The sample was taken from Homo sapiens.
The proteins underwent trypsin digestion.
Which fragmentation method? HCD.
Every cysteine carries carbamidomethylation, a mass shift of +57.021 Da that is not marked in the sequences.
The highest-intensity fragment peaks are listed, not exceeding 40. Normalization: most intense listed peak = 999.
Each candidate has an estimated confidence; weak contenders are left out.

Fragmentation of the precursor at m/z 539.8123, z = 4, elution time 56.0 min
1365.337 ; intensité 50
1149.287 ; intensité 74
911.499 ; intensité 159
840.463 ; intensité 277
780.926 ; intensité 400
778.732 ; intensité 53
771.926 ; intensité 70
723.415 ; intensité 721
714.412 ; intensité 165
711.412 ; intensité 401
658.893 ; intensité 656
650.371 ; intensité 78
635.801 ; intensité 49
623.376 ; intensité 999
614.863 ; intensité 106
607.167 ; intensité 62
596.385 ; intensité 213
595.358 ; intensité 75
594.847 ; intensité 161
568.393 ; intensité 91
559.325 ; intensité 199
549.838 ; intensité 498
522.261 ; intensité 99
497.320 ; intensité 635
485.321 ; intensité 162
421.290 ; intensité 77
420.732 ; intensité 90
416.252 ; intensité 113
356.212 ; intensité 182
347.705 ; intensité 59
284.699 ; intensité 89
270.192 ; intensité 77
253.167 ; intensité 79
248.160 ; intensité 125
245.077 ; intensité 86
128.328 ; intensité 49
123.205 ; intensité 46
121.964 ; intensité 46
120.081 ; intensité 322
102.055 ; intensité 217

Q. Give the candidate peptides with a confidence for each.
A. LRLNVDEAFEQLVRAVRK
Confidence in the match: 99%
Other candidates: none

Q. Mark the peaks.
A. 421.290 y7^2+, 485.321 y8^2+, 549.838 y9^2+, 623.376 y10^2+, 658.893 y11^2+, 723.415 y12^2+, 780.926 y13^2+, 270.192 b2, 497.320 b4, 596.385 b5, 711.412 b6, 356.212 b6^2+, 840.463 b7, 420.732 b7^2+, 911.499 b8, 614.863 y10-17^2+, 650.371 y11-17^2+, 714.412 y12-18^2+, 771.926 y13-18^2+, 253.167 b2-17, 568.393 a5, 245.077 int. DE, 102.055 imm E, 120.081 imm F